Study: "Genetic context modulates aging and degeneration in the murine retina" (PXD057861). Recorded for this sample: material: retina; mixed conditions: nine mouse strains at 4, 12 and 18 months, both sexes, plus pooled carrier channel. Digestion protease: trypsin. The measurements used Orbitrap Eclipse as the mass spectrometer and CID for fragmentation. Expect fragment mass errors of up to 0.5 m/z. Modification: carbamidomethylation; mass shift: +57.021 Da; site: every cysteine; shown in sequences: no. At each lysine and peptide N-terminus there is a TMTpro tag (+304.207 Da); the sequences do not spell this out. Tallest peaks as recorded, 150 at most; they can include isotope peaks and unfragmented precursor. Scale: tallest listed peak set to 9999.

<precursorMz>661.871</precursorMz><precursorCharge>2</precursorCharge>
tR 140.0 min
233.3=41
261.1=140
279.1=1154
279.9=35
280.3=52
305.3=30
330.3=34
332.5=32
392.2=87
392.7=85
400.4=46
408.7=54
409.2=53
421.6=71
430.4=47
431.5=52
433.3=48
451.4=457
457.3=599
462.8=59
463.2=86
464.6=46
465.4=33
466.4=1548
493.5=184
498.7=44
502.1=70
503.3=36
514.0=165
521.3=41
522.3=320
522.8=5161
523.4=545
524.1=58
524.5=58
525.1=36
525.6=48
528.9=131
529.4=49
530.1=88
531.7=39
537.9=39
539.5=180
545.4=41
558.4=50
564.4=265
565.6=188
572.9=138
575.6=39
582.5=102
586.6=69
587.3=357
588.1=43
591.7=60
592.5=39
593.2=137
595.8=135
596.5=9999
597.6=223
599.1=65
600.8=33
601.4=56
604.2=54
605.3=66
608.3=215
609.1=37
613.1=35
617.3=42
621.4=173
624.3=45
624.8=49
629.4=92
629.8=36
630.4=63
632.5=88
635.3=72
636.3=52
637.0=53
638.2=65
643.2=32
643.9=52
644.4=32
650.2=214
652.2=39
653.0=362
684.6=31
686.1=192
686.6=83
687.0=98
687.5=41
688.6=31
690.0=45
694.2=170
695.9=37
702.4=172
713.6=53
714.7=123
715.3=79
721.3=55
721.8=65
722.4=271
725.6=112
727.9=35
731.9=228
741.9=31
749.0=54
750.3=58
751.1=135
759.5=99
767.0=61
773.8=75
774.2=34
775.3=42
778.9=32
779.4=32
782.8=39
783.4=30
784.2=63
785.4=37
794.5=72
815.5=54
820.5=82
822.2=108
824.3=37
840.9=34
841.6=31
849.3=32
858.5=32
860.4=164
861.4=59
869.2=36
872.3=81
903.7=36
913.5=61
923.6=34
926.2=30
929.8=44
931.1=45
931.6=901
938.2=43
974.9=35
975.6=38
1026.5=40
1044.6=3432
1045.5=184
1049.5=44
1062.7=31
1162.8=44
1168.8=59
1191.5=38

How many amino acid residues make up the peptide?
9 amino acid residues.

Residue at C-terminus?
Leucine or isoleucine [L/I].

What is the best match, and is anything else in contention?
SFYGTALFL
Assignment confidence: near certain

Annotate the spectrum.
| m/z | ion |
|---|---|
| 279.1 | y2 |
| 564.4 | y5 |
| 1044.6 | b7 |
| 522.3 | b2-NH3 |
| 931.6 | y8 or b6 |
| 653.0 | p-H2O++ |
| 1045.5 | b7 13C |

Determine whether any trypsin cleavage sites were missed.
It has none.

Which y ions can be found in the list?
y2 and y5.

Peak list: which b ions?
b7.